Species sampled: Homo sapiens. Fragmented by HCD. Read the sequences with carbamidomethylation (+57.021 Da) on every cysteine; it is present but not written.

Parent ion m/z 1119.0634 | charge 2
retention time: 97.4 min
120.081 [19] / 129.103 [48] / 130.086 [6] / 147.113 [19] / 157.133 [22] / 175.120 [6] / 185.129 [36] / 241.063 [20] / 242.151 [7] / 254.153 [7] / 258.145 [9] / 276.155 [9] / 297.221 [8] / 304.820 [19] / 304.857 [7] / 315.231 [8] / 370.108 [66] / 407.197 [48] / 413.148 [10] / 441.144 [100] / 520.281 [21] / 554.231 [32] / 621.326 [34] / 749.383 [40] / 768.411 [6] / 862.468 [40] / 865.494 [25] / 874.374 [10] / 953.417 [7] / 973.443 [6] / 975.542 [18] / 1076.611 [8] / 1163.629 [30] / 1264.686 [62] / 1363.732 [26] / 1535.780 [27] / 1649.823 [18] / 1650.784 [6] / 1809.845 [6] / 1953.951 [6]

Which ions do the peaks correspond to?
y1 +K = 147.113 | y2 +E = 276.155 | y3 +M = 407.197 | y4 +I = 520.281 | y5 +T = 621.326 | y6 +Q = 749.383 | y7 +L = 862.468 | y8 +I = 975.542 | y9 +T = 1076.611 | y10 +S = 1163.629 | y11 +T = 1264.686 | y12 +V = 1363.732 | y14 +GD = 1535.780 | y14^2 = 768.411 | y15 +N = 1649.823 | y16 +C = 1809.845 | y18 +GS = 1953.951 | b2 +IA = 185.129 | b9 = 874.374 | b10 +V = 973.443 | y1-18 = 129.103 | y1-17 = 130.086 | y2-18 = 258.145 | a2 = 157.133 | int LQ = 242.151

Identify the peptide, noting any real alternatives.
IAVGSCNGDVTSTILQTIMEK, almost certain, 99%

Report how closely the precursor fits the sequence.
Computed m/z 1119.0612, giving +1.9 ppm error.